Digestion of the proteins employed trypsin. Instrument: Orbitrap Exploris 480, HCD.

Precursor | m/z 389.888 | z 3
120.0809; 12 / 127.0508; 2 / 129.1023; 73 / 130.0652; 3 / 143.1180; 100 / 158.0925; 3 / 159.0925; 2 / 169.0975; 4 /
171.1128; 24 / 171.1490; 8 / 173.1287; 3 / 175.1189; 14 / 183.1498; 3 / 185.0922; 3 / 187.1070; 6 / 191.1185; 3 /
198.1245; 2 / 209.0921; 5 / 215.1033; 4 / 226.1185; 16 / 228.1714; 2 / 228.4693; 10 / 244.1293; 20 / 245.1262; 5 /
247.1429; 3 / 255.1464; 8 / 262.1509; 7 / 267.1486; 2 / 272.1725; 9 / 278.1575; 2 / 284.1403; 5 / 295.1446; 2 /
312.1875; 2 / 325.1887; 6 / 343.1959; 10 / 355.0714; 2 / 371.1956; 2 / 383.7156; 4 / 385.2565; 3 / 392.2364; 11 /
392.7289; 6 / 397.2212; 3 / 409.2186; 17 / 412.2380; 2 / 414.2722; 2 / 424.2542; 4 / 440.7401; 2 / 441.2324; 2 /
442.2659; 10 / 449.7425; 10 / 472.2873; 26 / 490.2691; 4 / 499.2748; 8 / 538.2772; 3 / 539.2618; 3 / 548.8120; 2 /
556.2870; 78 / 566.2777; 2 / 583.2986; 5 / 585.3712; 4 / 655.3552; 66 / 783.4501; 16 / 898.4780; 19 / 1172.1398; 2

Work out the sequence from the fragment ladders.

The neutral mass of the precursor (m/z 389.888, 3+) is 1166.642 Da.

We read the y series from the C-terminus, starting from water plus a proton (19.018):
y1 175.1189: +156.1011 = R
y2 262.1509: +87.0320 = S
y3 409.2186: +147.0677 = F
y4 556.2870: +147.0684 = F
y5 655.3552: +99.0682 = V
y6 783.4501: +128.0949 = K
y7 898.4780: +115.0279 = D
From the last y ion to the whole peptide (MH+): 269.17 = a gap (could be L/I + R, in either order)

That gives <269.17>DKVFFSR; these steps do not settle the rest.

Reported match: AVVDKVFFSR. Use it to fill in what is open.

269.17 Da is AVV, whose residues add up to 269.174.
Total: 1166.645 Da calculated, 1166.642 Da from the precursor.

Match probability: 99%
Marked peaks: 120.0809: Imm-F | 143.1180: a_2 | 158.0925: y_1-NH3 | 171.1128: b_2 | 175.1189: y_1 | 187.1070: internal VD-CO | 215.1033: internal VD | 228.1714: internal KV | 244.1293: internal DK | 245.1262: y_2-NH3 | 247.1429: internal VF | 262.1509: y_2 | 267.1486: internal FF-CO | 295.1446: internal FF | 343.1959: internal VDK | 383.7156: y_6-NH3²⁺ | 409.2186: y_3 | 440.7401: y_7-H2O²⁺ | 441.2324: y_7-NH3²⁺ | 442.2659: internal VVDK | 449.7425: y_7²⁺ | 490.2691: y_8-H2O²⁺ | 499.2748: y_8²⁺ | 538.2772: y_4-H2O | 539.2618: y_4-NH3 | 548.8120: y_9²⁺ | 556.2870: y_4 | 655.3552: y_5 | 783.4501: y_6 | 898.4780: y_7
Apparently also in the isolation window: GNKPWISLPR (3+), giving 272.1725: y_2 | 385.2565: y_3 | 397.2212: b_4 | 472.2873: y_4 | 583.2986: b_5 | 585.3712: y_5